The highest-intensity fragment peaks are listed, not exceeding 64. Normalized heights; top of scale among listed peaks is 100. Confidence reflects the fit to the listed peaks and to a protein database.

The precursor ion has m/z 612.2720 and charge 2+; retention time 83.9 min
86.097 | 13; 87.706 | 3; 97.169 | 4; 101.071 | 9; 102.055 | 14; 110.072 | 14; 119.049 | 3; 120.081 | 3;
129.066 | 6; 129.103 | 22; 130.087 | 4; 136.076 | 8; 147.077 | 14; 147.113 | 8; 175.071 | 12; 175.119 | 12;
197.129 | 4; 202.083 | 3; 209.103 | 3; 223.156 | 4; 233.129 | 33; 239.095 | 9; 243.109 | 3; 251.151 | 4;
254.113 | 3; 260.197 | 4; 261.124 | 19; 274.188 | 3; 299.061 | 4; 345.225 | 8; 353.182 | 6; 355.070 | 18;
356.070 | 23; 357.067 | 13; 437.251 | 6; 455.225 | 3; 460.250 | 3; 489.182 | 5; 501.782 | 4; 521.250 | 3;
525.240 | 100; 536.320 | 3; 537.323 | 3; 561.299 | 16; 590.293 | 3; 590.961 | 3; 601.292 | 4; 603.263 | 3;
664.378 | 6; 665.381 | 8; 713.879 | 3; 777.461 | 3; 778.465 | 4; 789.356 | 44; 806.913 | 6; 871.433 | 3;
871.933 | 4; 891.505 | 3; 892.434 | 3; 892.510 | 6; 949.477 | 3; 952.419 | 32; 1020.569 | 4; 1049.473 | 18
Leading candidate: SSPYC(+125.05)TDVAR
Est. probability: 0.99
Modifications: N-ethylmaleimide on C5 | Calculated monoisotopic mass: 1222.5288 Da | Share of listed intensity explained: 54% | Protein match: 2-oxoglutarate dehydrogenase, mitochondrial (Ogdh1, A8JNU6) | Taxon: Drosophila melanogaster | Measured neutral mass: 1222.529 Da
Peaks accounted for: 525.240 [y8^2]; 789.356 [y6]; 233.129 [int. PY-CO]; 952.419 [y7]; 261.124 [int. PY]; 1049.473 [y8]; 561.299 [y5]; 147.077 [a2]; 175.119 [y1]; 175.071 [b2]; 136.076 [immonium Y]; 345.225 [y3]; 489.182 [int. PYC(+125.05)]; 603.263 [p-H2O^2]; 460.250 [y4]; 254.113 [b3-H2O]
Likely interfering peptide: SNQNIQVYVR/2 at m/z 610.83, with 202.083 [b2]; 274.188 [y2]; 437.251 [y3]; 536.320 [y4]; 664.378 [y5]; 777.461 [y6]; 891.505 [y7]

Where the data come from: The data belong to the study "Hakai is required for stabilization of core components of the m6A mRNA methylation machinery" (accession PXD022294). In terms of species, the sample is from Drosophila melanogaster. Conditions of this sample: strain: S2R+; material: cells; genotype: control knockdown (lacZ dsRNA). The proteins had been digested by trypsin. Acquired on Q Exactive Plus with HCD.